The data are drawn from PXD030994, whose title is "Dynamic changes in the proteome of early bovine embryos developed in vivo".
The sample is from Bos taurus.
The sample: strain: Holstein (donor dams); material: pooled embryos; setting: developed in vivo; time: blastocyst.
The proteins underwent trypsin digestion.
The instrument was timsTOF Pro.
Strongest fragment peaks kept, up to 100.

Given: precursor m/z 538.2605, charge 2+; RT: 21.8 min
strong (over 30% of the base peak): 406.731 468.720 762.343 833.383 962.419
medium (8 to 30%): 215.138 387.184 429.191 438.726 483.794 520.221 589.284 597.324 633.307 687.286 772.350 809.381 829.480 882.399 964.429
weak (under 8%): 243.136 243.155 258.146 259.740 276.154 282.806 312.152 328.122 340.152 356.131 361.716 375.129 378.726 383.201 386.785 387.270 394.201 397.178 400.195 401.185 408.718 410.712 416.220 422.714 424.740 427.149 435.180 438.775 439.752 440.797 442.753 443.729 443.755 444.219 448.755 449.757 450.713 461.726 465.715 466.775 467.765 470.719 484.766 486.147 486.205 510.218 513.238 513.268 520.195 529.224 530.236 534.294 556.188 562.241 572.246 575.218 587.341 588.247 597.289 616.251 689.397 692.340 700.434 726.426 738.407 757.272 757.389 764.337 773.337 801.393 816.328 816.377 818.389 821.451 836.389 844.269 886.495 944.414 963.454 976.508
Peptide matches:
1. LEAELDEEK (99%)
Modified residues: none
Elemental formula: C45H74N10O20
Theoretical neutral mass: 1074.5081 Da
Matched intensity: 30%
Bond coverage: 6 of 8
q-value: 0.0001
Precursor neutral mass: 1074.506 Da
Order not shown by the fragments: D6-E7, E8-K9
Annotation: y7 833.383; y6 762.343; y8 962.419; y4 520.221; a2 215.138; y5 633.307; y3-H2O 387.184; y8-H2O 944.414; y2-H2O 258.146; y2 276.154; b2 243.136